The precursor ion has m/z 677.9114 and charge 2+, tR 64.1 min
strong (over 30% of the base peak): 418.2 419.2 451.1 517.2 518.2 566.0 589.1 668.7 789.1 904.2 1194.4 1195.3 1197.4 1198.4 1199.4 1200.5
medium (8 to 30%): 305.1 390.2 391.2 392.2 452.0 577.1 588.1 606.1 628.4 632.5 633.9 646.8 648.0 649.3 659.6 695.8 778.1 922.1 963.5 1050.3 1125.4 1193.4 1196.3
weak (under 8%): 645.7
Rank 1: [TMTpro]-SGQVLDK[TMTpro]
Chance of being right: 75%
Precursor neutral mass: 1353.808 Da
Fragment annotation:
b1 392.2
y1 451.1
y1+i 452.0
y2 566.0
b3 577.1
p-H2O(2+) 668.7
y4 778.1
b5 789.1
b6 904.2
y6 963.5

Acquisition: The biological source of the sample is Bacillus phage SPO1. Recorded for this sample: material: phage-infected cell lysate; extract: soluble protein after heat treatment (PISA); multiplexed conditions: buffer control, 3′3′-cGAMP 200 µM, 3′3′-cGG 200 µM; heat gradient 48–58 °C. Digestion of the proteins employed trypsin. Acquired on Orbitrap Eclipse with CID. Low-resolution MS/MS; allow 0.5 m/z on fragment masses.